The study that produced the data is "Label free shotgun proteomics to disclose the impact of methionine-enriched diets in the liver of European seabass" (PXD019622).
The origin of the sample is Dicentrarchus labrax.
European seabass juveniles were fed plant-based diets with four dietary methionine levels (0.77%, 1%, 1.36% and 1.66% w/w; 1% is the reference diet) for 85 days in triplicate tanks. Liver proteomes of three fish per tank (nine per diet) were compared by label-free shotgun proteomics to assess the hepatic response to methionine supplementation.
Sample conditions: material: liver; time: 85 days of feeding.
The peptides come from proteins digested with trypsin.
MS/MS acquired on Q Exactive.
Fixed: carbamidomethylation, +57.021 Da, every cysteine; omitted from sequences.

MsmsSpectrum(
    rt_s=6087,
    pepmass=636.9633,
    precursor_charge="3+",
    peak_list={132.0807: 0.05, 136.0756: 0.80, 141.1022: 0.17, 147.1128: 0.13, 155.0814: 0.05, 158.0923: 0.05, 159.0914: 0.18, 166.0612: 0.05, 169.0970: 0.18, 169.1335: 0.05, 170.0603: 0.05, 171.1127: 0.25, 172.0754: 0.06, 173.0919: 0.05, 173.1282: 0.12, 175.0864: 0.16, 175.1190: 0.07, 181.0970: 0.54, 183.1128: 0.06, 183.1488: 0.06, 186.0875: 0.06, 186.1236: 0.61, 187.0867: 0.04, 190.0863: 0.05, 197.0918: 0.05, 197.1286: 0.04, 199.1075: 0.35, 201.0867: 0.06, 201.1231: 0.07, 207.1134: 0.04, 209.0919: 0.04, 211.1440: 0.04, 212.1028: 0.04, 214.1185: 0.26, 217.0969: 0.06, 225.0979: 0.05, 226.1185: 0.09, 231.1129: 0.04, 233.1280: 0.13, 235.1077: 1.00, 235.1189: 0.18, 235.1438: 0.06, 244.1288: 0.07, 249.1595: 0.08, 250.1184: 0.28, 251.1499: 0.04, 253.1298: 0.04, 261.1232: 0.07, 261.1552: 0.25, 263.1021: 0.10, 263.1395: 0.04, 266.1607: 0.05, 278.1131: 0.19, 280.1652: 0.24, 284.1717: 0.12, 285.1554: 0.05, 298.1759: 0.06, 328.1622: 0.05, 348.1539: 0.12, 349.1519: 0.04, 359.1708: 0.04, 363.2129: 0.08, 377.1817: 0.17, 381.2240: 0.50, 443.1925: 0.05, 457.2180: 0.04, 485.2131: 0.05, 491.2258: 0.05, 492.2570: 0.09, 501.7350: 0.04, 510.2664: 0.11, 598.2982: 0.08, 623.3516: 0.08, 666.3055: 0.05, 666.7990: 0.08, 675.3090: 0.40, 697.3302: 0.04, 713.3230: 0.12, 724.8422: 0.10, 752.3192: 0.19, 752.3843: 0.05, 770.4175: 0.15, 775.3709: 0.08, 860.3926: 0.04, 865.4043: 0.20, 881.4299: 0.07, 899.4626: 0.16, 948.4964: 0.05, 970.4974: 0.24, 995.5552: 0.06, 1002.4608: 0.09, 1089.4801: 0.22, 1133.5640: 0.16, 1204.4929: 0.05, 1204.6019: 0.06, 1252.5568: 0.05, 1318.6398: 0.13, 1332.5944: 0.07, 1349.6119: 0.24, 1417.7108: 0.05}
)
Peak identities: y1 (147.11) | y2 (261.16) | y6 (752.32) | y7 (865.40) | y8 (1002.46) | y8(2+) (501.74) | y10 (1252.56) | y11 (1349.61) | y11(2+) (675.31) | y12(2+) (724.84) | y13(2+) (775.37) | b2 (263.10) | y2-NH3 (244.13) | y11-NH3 (1332.59) | y11-H2O(2+) (666.31) | y11-NH3(2+) (666.80) | b4-H2O (443.19) | a2 (235.11) | int PTV-H2O (280.17) | int PTV (298.18) | int PYS (348.15) | int PYSH (485.21) | int PYSHL (598.30) | int PYSHLD (713.32) | imm(Y) (136.08)
Suggested sequence: DFPTVPYSHLDFNDNK [99%]
Modifications: none
Molecular formula: C87H121N21O28
Monoisotopic mass: 1907.8690 Da
Precursor mass error: -0.5 ppm
Explained intensity: 36%
Cleavages seen: 10 of 15
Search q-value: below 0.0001
Measured neutral mass: 1907.868 Da
Apparently also in the isolation window: NVNYVNAYAEFIEPHK (3+, m/z 636.65): b2 (214.12) | y2 (284.17) | b3 (328.16) | y3 (381.22) | b4 (491.23) | y4 (510.27) | y5 (623.35) | y6 (770.42) | y7 (899.46) | y8 (970.50) | y9 (1133.56) | y10 (1204.60) | y11 (1318.64) | y12 (1417.71)